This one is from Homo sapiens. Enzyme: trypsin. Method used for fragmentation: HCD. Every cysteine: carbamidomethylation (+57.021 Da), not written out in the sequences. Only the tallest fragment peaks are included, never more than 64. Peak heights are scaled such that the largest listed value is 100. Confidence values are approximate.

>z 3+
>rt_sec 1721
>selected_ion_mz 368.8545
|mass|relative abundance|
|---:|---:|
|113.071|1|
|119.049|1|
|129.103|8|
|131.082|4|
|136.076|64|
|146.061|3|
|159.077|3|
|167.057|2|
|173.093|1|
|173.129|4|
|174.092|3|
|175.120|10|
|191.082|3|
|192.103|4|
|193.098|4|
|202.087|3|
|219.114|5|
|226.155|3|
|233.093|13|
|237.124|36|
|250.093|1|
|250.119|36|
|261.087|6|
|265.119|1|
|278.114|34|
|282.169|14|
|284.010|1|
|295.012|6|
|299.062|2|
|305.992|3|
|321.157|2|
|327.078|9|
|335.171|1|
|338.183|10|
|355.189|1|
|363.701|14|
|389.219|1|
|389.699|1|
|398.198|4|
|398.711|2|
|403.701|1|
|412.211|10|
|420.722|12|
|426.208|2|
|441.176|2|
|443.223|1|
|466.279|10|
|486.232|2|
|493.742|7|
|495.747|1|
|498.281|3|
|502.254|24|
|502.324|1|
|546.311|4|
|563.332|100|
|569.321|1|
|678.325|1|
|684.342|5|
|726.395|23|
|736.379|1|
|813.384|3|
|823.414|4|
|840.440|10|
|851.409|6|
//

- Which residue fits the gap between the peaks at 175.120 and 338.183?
  The gap is 163.063, which matches tyrosine (Y), residue mass 163.063.

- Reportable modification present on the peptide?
  None.

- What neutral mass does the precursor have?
  It comes to 1103.542 Da, via (m/z − 1.00728) × 3.

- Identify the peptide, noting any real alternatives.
  TYNYPKYR - 99%

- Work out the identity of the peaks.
  imm(Y) at 136.076, y1+ at 175.120, int(PK) at 226.155, a2+ at 237.124, int(YN-CO) at 250.119, b2+ at 265.119, int(YN) at 278.114, y4++ at 282.169, y2-NH3+ at 321.157, y7+++ at 335.171, y2+ at 338.183, y5-NH3++ at 355.189, y5++ at 363.701, int(YPK) at 389.219, y6-NH3++ at 412.211, y6++ at 420.722, int(YNY) at 441.176, y3+ at 466.279, y7-NH3++ at 493.742, y7++ at 502.254, y4+ at 563.332, y5+ at 726.395, y6-NH3+ at 823.414, y6+ at 840.440